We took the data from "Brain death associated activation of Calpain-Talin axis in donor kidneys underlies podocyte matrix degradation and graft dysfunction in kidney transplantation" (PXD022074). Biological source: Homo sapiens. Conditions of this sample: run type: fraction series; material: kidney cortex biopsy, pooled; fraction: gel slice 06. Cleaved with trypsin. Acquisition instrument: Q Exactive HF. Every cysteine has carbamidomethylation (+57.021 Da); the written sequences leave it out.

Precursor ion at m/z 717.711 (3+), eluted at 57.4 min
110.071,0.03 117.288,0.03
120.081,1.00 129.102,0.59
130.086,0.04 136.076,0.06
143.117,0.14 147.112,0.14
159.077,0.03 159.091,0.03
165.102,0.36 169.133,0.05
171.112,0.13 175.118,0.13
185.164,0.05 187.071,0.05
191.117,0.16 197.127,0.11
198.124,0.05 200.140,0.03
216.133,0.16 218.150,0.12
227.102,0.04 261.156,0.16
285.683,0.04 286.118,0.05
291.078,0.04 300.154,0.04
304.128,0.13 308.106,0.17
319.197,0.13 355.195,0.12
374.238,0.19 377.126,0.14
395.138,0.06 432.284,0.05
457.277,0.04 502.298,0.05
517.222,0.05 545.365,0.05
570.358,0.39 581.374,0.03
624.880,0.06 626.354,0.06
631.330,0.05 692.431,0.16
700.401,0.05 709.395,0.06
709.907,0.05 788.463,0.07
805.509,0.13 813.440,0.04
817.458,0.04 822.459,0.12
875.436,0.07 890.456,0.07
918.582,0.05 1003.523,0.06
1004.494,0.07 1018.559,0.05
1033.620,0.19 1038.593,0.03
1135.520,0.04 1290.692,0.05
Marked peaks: [(147.112, "y1"), (261.156, "y3"), (374.238, "y4"), (570.358, "y6"), (285.683, "y6++"), (788.463, "y8"), (1018.559, "y10"), (709.395, "y14++"), (822.459, "y16++"), (308.106, "b2"), (395.138, "b3"), (129.102, "y1-H2O"), (130.086, "y1-NH3"), (700.401, "y7-NH3"), (813.440, "y16-H2O++"), (377.126, "b3-H2O"), (355.195, "internal-PEK"), (457.277, "internal-FPVL"), (120.081, "imm(F)")]
Best match: FCSLPEKGTLTEAFPVLGGK
Assignment confidence: 99%
Mods: only the fixed ones | Theoretical neutral mass: 2150.1082 Da | Protein: Tripeptidyl-peptidase 2 (TPP2, P29144) | Organism: Homo sapiens | Residues the ladder does not order: F1-C2, P5-E6, K7-L10, T11-E12, A13-F14, P15-V16